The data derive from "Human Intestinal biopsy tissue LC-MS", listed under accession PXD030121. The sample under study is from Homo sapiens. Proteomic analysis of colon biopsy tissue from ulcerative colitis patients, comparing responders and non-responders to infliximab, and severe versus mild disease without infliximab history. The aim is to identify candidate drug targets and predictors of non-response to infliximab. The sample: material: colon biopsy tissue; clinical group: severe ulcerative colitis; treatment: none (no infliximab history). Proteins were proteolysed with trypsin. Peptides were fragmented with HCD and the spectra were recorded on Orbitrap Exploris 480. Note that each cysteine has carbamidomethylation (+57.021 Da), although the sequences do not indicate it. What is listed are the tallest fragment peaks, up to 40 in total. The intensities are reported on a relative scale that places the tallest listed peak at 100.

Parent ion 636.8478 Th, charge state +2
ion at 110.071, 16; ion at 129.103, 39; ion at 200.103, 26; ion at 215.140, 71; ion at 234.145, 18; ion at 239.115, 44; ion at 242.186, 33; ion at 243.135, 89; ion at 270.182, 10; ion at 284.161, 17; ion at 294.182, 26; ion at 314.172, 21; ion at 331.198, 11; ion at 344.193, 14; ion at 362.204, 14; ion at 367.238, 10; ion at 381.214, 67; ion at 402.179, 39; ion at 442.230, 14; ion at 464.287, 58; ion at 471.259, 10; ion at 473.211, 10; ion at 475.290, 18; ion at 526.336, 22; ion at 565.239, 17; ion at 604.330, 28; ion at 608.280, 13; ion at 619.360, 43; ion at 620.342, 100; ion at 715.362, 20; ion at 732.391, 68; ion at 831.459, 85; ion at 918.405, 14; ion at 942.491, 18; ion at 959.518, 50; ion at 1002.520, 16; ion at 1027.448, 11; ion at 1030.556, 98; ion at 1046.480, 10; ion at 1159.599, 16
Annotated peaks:
y2	234.145
y3	362.204
y4	475.290
y5	604.330
y6	732.391
y7	831.459
y8	959.518
y9	1030.556
y10	1159.599
b2	243.135
b3	314.172
b4	442.230
y1-H2O	129.103
y3-H2O	344.193
y6-NH3	715.362
y8-NH3	942.491
y8-H2O²⁺	471.259
a2	215.140
internal AQ	200.103
Putative IDs:
* LEAQVQELQSK, very strong
Mods: none | Chemical formula: C54H93N15O20 | Monoisotopic mass: 1271.6721 Da | Precursor mass error: +7.0 ppm | Share of listed intensity explained: 55% | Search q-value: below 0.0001 | Residues the ladder does not order: S10-K11